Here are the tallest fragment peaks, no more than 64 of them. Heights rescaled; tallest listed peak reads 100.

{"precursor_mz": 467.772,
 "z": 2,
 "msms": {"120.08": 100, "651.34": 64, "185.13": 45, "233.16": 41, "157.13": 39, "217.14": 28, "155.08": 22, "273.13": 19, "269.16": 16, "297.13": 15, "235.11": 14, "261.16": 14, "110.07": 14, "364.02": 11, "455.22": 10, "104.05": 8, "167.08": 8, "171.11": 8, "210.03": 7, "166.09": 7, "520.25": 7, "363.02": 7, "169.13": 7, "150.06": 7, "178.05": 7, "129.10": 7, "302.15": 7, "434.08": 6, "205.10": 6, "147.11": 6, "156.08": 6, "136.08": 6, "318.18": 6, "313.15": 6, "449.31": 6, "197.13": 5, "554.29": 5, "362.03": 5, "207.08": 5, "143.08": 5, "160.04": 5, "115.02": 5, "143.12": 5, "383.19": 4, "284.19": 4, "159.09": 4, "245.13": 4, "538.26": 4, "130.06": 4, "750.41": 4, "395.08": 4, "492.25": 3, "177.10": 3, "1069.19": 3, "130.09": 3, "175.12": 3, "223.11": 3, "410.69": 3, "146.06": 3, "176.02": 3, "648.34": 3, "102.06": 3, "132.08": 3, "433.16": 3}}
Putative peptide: ALVPVGEHL - 99%
Modifications: none
Formula: C43H71N11O12
Monoisotopic mass: 933.5284 Da
Explained intensity: 30%
Cleavages seen: 5 of 8
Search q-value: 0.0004
Species: Mus musculus
Peptide ends: one end was not made by the enzyme
Residues the ladder does not order: A1-L2, G6-E7, H8-L9
Explained peaks:
m/z 102.06: E immonium
m/z 110.07: H immonium
m/z 157.13: a2
m/z 185.13: b2
m/z 269.16: y2
m/z 284.19: b3
m/z 455.22: y4
m/z 520.25: int. PVGEH
m/z 554.29: y5
m/z 651.34: y6
m/z 750.41: y7

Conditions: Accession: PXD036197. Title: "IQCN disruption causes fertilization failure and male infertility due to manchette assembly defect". Biological source: Mus musculus. Sample details: strain: C57BL/6J; material: testis; time: 8 weeks of age; extract: calmodulin immunoprecipitation eluate. Digested with trypsin. Measured on Q Exactive HF. Multiply charged fragments may be listed at their singly charged m/z, since the data were charge-deconvoluted.